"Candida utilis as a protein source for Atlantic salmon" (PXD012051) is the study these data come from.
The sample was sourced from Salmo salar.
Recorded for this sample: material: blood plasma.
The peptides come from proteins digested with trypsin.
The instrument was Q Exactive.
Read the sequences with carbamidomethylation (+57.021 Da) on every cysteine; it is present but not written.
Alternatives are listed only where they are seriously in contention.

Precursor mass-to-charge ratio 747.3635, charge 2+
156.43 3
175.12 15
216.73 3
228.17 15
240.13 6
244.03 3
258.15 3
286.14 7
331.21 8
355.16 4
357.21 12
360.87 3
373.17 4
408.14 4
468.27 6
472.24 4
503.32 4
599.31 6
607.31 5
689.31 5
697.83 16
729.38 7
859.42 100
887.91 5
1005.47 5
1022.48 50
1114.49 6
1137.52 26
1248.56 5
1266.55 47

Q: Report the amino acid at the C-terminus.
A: Arginine (R)

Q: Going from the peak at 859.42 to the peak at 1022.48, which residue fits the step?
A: A difference of 163.06 is observed; it matches tyrosine (Y), residue mass 163.06.

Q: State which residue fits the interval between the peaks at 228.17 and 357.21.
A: The interval measures 129.04 and matches glutamate (E), residue mass 129.04.

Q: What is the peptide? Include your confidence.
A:
- VKEDYPYMHGVR (firm)

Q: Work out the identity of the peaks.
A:
y7: 859.42
y8: 1022.48
y10: 1266.55
y9: 1137.52
y11^2: 697.83
b2: 228.17
y1: 175.12
b3: 357.21
y3: 331.21
y5: 599.31
int(KE-H2O): 240.13
y4: 468.27
y10-H2O: 1248.56
y8-NH3: 1005.47
y11-NH3^2: 689.31
b4: 472.24
y6-NH3^2: 373.17
int(EDY): 408.14
int(KE): 258.15

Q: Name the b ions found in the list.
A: b2, b3 and b4.

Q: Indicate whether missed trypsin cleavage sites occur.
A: 1, on the C-terminal side of K2.

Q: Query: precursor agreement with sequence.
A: Expected m/z 747.3639; deviation -0.6 ppm.

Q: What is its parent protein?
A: Alpha-2-macroglobulin (LOC106580937, A0ABM3DLD8), residues 426 to 437.